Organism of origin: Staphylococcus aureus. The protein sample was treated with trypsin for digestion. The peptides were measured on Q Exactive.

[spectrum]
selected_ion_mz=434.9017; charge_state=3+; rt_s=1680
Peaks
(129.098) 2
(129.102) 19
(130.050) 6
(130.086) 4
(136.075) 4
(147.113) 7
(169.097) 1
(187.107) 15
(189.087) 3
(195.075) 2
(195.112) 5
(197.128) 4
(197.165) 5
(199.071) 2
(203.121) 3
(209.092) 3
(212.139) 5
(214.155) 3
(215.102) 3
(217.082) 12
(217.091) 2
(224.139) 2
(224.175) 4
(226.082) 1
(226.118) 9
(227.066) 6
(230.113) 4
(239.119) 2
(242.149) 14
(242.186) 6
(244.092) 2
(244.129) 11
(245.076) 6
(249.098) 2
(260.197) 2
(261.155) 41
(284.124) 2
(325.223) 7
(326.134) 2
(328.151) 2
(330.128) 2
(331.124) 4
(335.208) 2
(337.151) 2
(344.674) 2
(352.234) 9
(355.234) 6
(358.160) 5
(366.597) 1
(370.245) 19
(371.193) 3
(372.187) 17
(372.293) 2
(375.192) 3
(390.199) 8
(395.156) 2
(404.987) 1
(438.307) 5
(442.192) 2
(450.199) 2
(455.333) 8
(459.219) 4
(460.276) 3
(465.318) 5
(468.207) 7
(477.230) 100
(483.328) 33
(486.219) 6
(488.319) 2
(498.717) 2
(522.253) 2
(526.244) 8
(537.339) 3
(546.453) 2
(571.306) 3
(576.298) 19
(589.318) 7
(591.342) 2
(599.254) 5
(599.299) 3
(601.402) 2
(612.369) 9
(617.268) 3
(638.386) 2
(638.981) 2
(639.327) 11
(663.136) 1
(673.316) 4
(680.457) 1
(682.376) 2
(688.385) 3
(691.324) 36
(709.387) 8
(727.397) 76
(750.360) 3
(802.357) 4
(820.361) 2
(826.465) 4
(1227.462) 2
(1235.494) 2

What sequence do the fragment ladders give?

With a charge of 3+, the precursor at m/z 434.9017 amounts to 1301.683 Da as a neutral molecule.

y ions in order from the C-terminus, measured from water plus a proton (19.018):
y1 147.113: +128.095 = K
y2 261.155: +114.042 = N
y3 390.199: +129.044 = E
y4 477.230: +87.031 = S
y5 576.298: +99.068 = V
y6 691.324: +115.026 = D
y7 820.361: +129.037 = E
Between the last y ion and the whole peptide (MH+): 482.33 = a gap, left open

The b ions, taken from the N-terminus, build up from a proton (1.007):
b2 242.186: +241.179 = perhaps K + L/I (order unknown)
b3 370.245: +128.059 = Q
b4 483.328: +113.083 = L/I
b5 612.369: +129.041 = E
b6 727.397: +115.028 = D
b7 826.465: +99.068 = V

Partial sequence: [241.179 Da]QLEDVSENK. Each L may be isoleucine.

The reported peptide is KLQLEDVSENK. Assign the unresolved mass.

KL accounts for the 241.179 gap (calc. 241.179).
Whole peptide: calculated 1301.683 Da, measured 1301.683.

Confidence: very strong
Annotated peaks: 477.230 y4, 727.397 b6, 261.155 y2, 691.324 y6, 483.328 b4, 129.102 y1-H2O, 370.245 b3, 576.298 y5, 372.187 y3-H2O, 187.107 internal VS, 242.149 internal LQ, 217.082 internal SE, 244.129 y2-NH3, 352.234 b3-H2O, 612.369 b5, 709.387 b6-H2O, 390.199 y3, 455.333 a4, 147.113 y1, 242.186 b2, 486.219 internal QLED, 227.066 internal ED-H2O, 355.234 internal LQL, 245.076 internal ED, 358.160 internal LED, 465.318 b4-H2O, 224.175 b2-H2O, 130.086 y1-NH3, 331.124 internal SEN, 826.465 b7, 673.316 y6-H2O, 230.113 y4-H2O²⁺, 802.357 y7-H2O, 459.219 y4-H2O, 189.087 internal SE-CO, 215.102 internal DV, 371.193 internal QLE, 214.155 internal LQ-CO, 820.361 y7, 522.253 y9-H2O²⁺, 244.092 internal EN, 199.071 internal SE-H2O, 239.119 y4²⁺, 169.097 internal VS-H2O, 226.082 internal EN-H2O
Likely interfering peptide: TQHYSVEEAIK [z=3] - 260.197 y2, 460.276 y4, 589.318 y5, 617.268 b5, 688.385 y6